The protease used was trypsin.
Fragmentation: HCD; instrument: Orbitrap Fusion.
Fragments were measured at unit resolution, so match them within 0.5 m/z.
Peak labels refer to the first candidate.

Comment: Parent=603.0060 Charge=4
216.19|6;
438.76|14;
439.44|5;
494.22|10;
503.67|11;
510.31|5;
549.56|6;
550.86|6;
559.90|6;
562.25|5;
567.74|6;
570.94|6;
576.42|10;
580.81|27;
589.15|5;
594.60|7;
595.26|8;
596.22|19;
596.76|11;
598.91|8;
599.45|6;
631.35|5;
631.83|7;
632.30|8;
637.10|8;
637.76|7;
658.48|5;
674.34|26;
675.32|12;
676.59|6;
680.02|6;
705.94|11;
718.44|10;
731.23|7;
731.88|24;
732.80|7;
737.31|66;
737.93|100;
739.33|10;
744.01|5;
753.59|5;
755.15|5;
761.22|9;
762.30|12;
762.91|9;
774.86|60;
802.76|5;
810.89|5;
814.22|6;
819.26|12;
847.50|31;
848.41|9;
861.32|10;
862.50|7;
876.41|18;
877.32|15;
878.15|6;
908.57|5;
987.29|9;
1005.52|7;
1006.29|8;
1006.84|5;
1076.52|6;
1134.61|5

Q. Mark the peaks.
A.
ion	m/z
y(6)	762.30
y(7)	819.26
y(8)	876.41
y(8)++	438.76
y(9)	1005.52
y(10)	1134.61
y(10)++	567.74
y(11)++	596.22
y(12)++	631.83
y(15)++	761.22
y(17)++	847.50
y(21)+++	718.44
y(22)+++	737.31
b(21)-H2O++ or y(9)-H2O	987.29

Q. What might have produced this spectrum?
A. AQGDESKGDGDSAGEEGGTENRDK (confidence 99%)

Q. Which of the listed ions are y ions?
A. y6, y7, y8, y9, y10, y11, y12, y15, y17, y21 and y22.

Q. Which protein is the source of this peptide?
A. Chaperone protein dnaJ 15 (ATJ15, Q9ZSY2), residues 369 to 392 (other genes whose proteins hold it: 3).